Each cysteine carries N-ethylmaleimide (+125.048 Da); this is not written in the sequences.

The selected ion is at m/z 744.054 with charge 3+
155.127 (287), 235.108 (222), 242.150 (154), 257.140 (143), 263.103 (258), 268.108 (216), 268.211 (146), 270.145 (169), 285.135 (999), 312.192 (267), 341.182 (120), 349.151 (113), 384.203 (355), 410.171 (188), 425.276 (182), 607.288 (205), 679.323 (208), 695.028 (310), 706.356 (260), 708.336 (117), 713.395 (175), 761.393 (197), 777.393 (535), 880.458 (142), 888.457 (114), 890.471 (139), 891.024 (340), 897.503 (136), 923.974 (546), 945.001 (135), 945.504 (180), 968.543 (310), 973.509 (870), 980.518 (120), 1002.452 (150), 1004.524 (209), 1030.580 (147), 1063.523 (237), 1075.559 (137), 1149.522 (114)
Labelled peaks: 155.127 y1 | 268.211 y2 | 761.393 y6 | 897.503 y7 | 968.543 y8 | 880.458 y15++ | 923.974 y16++ | 973.509 y17++ | 695.028 y18+++ | 285.135 b2 | 384.203 b3 | 1002.452 b9 | 1149.522 b10 | 257.140 a2 | 235.108 internal DF-CO | 263.103 internal DF
Peptide: FHVSSSLEDFIAK[+8.0142]YENSLK[+8.0142]
Confidence in the match: firm
Molecular formula: C89[13C]12H152N20[15N]4O32 | Share of listed intensity explained: 53% | Cleavages seen: 11 of 18 | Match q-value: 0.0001 | Order not fixed by the main ion series: S5-D9, Y14-S17

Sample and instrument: Sample from Drosophila melanogaster. Experimental condition: strain: S2R+; material: cells; silac mix: Hakai knockdown (heavy) vs lacZ control knockdown (light), forward. Protease used: trypsin. Acquired on Q Exactive Plus with HCD.